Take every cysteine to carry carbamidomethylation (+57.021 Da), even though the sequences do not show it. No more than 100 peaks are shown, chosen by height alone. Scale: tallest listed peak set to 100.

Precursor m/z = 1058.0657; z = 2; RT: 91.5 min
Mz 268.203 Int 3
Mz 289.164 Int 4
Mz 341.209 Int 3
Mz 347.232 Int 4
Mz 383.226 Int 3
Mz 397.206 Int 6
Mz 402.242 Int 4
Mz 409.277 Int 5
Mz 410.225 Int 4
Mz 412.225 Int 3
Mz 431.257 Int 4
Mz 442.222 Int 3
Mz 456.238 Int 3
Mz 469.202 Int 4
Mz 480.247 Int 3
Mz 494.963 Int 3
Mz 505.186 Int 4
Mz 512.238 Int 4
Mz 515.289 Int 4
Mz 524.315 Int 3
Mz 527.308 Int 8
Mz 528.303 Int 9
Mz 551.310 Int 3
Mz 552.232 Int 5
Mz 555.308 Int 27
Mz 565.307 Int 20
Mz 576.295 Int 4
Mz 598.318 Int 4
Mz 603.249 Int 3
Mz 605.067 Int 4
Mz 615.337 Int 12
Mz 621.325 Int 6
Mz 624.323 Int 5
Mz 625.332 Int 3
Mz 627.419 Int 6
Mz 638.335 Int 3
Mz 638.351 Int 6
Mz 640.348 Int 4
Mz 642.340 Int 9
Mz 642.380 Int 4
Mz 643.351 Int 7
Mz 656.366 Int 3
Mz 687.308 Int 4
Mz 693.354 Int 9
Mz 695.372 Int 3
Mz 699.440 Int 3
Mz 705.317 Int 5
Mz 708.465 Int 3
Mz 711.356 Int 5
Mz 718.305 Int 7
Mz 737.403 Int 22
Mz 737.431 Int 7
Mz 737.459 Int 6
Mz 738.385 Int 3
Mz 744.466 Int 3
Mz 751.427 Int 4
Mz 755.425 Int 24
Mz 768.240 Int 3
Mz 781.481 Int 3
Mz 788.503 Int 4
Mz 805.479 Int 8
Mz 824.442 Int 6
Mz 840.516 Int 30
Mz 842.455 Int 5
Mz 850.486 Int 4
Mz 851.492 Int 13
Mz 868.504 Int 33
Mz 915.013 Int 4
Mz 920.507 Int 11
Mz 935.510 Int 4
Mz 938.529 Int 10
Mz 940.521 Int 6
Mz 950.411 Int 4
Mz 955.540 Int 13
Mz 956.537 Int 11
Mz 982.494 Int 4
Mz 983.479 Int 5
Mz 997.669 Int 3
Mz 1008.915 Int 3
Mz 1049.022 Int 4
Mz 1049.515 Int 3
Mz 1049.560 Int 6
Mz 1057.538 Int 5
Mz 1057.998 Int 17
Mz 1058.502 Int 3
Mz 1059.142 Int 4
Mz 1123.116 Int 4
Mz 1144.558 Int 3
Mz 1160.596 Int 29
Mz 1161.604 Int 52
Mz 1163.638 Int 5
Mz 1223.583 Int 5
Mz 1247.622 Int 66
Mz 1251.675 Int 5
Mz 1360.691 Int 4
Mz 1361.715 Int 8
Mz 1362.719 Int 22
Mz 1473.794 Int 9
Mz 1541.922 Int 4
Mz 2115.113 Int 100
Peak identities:
289.164  y2 +NR
402.242  y3 +L
565.307  y4 +Y
693.354  y5 +Q
1160.596  y9
1247.622  y10 +S
624.323  y10^2+
1360.691  y11 +L
1473.794  y12 +L
737.403  y12^2+
341.209  b3 +NLI
456.238  b4 +D
555.308  b5 +V
642.340  b6 +S
755.425  b7 +L
868.504  b8 +L
955.540  b9 +S
935.510  y16-H2O^2+
738.385  b7-NH3
850.486  b8-H2O
851.492  b8-NH3
938.529  b9-NH3
1163.638  b11-H2O
840.516  a8
1049.560  precursor-NH3^2+
2115.113  precursor
956.537  b9 iso1
Best candidate: NLIDVSLLSPEQLQYLNR
Posterior probability: 99%
Mods: none; Precursor error: -9.6 ppm; Share of listed intensity explained: 53%; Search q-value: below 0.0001; Protein match: Xaa-Pro aminopeptidase 2 (XPNPEP2, E1B735); Precursor neutral mass: 2114.117 Da

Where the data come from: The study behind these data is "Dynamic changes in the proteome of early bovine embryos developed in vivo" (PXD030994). Taxonomy: Bos taurus. Conditions of this sample: strain: Holstein (donor dams); material: pooled embryos; setting: developed in vivo; time: blastocyst. Enzyme used for proteolysis: trypsin. The instrument used was timsTOF Pro.